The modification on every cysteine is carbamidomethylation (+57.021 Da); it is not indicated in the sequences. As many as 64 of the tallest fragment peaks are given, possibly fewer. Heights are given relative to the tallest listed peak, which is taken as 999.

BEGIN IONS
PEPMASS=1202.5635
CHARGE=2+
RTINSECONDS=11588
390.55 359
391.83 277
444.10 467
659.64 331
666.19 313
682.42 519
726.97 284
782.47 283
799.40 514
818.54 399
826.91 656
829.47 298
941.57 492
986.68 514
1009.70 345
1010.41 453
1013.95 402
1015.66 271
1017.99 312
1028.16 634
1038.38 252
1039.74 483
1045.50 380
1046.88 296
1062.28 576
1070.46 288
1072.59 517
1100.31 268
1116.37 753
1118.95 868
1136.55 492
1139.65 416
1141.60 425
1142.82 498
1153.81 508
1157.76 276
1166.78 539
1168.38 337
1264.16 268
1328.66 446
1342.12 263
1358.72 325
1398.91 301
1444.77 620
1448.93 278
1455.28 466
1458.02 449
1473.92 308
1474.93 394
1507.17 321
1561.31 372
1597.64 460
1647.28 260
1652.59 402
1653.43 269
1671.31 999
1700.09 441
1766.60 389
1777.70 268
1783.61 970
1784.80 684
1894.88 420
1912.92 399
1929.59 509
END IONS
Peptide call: unidentified

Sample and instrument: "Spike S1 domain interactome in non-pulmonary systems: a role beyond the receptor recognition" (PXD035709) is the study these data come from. In terms of species, the sample is from Homo sapiens. Conditions of this sample: strain: HK-2 (kidney); material: cell membrane protein extract; treatment: pre-clearing control (naked protein G beads); extract: protein G bead eluate (5% SDS). The digest was prepared with trypsin. Acquired on LTQ with CID. The fragment scans are low resolution (about ±0.5 m/z).